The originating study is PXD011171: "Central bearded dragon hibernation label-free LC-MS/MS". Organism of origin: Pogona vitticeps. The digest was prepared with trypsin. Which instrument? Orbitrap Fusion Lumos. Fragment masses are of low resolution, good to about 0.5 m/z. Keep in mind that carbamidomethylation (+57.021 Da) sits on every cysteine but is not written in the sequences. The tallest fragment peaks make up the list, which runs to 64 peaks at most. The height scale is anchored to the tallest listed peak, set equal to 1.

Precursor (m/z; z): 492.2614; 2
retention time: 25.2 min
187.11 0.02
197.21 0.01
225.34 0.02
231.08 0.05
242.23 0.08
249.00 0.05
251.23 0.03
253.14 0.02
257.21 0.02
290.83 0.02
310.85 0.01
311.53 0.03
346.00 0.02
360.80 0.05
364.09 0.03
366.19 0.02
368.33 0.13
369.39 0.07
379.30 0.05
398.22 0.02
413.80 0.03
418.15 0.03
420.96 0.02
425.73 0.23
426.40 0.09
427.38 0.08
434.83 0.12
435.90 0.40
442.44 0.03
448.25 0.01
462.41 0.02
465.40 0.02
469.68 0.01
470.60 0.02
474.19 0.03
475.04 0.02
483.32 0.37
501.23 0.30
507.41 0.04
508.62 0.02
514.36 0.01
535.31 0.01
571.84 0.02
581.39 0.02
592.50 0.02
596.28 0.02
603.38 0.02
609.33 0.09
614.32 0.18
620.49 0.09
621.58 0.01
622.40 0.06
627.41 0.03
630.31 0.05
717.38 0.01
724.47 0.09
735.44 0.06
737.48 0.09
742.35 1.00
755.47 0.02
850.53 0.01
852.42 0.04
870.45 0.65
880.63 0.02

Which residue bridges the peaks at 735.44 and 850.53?
Taking the difference yields 115.09, in agreement with aspartate (D), residue mass 115.03.

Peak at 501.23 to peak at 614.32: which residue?
Observed difference: 113.09. Matching residue: leucine or isoleucine (L/I). Residue mass: 113.08.

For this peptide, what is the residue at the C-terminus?
Aspartate (D).

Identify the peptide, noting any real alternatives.
IKKLHDDD (prob. 0.99)

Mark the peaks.
231.08 y2-H2O
242.23 b2
249.00 y2
251.23 y4 2+
364.09 y3
368.33 b6 2+
425.73 b7 2+
435.90 y7 2+
465.40 b4-H2O
483.32 parent-H2O 2+
501.23 y4
592.50 a5
614.32 y5
620.49 b5
621.58 b5 iso1
735.44 b6
742.35 y6
850.53 b7
852.42 y7-H2O
870.45 y7

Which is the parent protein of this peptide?
ATPase inhibitor, mitochondrial (ATP5IF1, A0A6J0V3U2), residues 99 to 106.